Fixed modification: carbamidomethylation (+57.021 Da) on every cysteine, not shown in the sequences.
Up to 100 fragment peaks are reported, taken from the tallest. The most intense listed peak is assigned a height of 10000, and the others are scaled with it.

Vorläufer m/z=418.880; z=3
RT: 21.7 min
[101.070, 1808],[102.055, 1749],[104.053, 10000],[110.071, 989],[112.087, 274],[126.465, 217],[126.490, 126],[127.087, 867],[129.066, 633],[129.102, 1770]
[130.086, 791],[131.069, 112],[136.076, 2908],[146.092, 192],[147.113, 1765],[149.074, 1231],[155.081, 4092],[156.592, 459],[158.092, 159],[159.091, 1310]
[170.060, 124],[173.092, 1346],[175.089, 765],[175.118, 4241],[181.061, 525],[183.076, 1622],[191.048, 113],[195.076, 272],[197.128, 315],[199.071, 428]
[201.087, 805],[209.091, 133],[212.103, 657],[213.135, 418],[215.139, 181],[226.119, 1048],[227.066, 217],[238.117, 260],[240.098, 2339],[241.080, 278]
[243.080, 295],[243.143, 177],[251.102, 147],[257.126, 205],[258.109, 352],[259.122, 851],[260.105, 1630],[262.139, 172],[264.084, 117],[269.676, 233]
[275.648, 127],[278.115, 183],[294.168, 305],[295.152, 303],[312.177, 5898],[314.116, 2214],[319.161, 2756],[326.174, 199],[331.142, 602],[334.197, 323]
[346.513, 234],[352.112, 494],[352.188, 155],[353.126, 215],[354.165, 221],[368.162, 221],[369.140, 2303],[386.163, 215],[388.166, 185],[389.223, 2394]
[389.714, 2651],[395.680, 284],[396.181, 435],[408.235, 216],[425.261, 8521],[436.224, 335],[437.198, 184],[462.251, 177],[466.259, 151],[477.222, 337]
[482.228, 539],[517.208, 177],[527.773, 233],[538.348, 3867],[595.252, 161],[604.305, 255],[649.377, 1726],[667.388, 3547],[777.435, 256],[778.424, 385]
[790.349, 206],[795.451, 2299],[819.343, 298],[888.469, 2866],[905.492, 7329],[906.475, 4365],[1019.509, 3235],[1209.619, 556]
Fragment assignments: imm. Q (101.070), a1 (102.055), imm. M (104.053), imm. H (110.071), imm. R-NH3 (112.087), y2 2+ (156.592), y1-NH3 (158.092), a2 (173.092), y1 (175.118), b2-H2O (183.076), b2 (201.087), y3 2+ (213.135), internal-QE-H2O (240.098), internal-QQ (257.126), internal-QE (258.109), internal-MQ (260.105), y4 2+ (269.676), y2-H2O (294.168), y2-NH3 (295.152), y2 (312.177), b3-H2O (314.116), internal-AMQ (331.142), y5 2+ (334.197), y8 3+ (352.188), internal-MQQ (388.166), y6-H2O 2+ (389.223), y6-NH3 2+ (389.714), y3-NH3 (408.235), y3 (425.261), y7 2+ (462.251), internal-MQQE (517.208), y8 2+ (527.773), y4 (538.348), y5-H2O (649.377), y5 (667.388), y6-H2O (777.435), y6-NH3 (778.424), y6 (795.451), y7-H2O (905.492), y7-NH3 (906.475)
Candidate: EAMQQEILHR, probability 0.99
Mods: none | Theoretical neutral mass: 1253.6187 Da | Intensity explained: 66% | From protein: Clustered mitochondria protein homolog (CLU1, A0A8S8ZTN5) | Protein positions: 775-784 | Species: Sordaria macrospora | Neutral mass: 1253.618 Da

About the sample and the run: Sample organism: Sordaria macrospora. Experimental condition: strain: R19027 (wild type); genotype: wild type; genome: PRJNA391581; material: mycelium; time: 7 days; medium: BMM liquid medium; method: trypsin digestion, pH 8. The digesting enzyme was trypsin.